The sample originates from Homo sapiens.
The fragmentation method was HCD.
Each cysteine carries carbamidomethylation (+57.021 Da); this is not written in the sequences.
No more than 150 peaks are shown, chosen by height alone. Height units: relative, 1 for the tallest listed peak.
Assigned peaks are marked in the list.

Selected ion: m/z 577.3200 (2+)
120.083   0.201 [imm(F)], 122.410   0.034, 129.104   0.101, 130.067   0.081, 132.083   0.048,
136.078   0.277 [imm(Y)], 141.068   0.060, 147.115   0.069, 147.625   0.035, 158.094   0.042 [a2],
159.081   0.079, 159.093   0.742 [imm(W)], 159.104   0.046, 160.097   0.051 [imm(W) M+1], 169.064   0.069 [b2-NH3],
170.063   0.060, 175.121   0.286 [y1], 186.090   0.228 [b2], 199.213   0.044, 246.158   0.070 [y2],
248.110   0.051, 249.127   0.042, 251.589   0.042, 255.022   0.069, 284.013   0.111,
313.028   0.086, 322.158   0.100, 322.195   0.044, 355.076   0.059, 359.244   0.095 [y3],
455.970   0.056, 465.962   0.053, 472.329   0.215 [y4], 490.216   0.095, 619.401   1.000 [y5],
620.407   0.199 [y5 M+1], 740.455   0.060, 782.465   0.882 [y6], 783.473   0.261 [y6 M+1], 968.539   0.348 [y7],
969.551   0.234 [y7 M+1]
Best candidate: ANWYFLLAR
Confidence in the match: good, 90%
Mods: none | Calculated mass: 1152.6080 Da | Mass error: +15.1 ppm | Bond coverage: 7 of 8 | Order not shown by the fragments: A1-N2